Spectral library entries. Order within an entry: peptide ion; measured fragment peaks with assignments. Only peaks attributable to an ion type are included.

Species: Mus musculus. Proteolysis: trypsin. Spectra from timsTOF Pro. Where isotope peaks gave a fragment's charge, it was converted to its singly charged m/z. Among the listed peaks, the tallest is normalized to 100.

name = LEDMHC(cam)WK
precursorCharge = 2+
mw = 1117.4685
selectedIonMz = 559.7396
Mass, norm. int., ion
333.1908, 8, y2
358.1598, 7, b3
384.1344, 5, int DMH
493.2232, 17, y3
503.1935, 10, y7^2
544.1645, 12, int DMHC(cam)
613.2574, 16, y4-NH3
630.2801, 34, y4
761.3184, 19, y5
768.2722, 5, b6-H2O
786.2961, 7, b6
876.3450, 100, y6
1005.3886, 45, y7
$$$$
Match confidence: 0.99